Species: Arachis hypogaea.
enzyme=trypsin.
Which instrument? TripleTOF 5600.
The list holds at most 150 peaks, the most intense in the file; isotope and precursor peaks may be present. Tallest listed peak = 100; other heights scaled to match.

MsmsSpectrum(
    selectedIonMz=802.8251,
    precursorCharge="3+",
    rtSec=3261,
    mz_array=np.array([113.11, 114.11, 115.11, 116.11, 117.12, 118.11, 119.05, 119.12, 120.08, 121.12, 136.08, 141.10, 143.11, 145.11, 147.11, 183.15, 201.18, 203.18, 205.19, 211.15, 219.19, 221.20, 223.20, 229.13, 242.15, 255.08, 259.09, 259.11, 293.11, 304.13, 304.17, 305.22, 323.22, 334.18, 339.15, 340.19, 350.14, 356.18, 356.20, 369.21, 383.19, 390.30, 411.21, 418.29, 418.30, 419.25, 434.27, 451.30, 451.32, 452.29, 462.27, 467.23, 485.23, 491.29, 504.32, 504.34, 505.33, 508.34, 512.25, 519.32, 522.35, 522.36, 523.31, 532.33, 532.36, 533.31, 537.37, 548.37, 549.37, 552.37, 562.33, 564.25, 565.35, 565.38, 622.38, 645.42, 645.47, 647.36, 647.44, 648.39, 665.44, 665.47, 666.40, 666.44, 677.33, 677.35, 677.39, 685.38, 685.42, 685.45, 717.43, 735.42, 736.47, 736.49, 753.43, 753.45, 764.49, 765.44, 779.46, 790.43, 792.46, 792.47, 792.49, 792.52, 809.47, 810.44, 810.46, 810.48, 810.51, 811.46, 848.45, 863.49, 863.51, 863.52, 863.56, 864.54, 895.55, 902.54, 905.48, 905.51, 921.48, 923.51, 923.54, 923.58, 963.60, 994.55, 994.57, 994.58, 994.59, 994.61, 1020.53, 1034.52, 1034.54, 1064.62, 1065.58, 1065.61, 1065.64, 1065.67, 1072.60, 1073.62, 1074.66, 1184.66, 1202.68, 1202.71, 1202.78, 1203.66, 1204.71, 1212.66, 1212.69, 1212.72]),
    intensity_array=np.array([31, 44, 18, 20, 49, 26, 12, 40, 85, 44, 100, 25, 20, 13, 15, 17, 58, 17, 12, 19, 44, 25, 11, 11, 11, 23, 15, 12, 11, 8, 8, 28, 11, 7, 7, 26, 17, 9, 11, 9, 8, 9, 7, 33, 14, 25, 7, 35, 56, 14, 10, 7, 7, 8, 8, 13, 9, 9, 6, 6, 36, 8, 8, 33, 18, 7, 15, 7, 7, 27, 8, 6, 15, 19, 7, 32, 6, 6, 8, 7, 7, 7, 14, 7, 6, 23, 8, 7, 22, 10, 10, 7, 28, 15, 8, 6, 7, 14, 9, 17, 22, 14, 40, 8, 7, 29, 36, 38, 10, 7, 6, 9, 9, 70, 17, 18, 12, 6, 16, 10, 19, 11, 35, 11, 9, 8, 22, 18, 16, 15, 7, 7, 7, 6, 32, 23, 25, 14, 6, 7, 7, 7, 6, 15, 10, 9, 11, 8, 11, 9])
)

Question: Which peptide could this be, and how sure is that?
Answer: (itraq8)-NLLFAPLELQNIALTK(itraq8)
Estimated confidence: confident

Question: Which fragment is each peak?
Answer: 863.52 = b5; 451.32 = y1; 117.12 = reporter ion; 114.11 = reporter ion; 119.12 = reporter ion; 792.49 = b4; 645.42 = b3; 113.11 = reporter ion; 305.22 = tag ion; 552.37 = y2; 118.11 = reporter ion; 419.25 = b1; 116.11 = reporter ion; 115.11 = reporter ion; 736.49 = y4; 994.61 = y15(2+); 1202.71 = b8; 504.34 = a2; 963.60 = y6; 647.44 = y3-H2O; 1074.66 = y7-NH3; 665.44 = y3
Probable co-eluting peptide: (itraq8)-LFTSGIAAFYEGYYAK(itraq8), charge 3, m/z 803.77; its peaks: 685.42 = y3; 905.51 = y5; 923.54 = b6; 994.58 = b7; 1034.54 = y6; 1212.69 = b9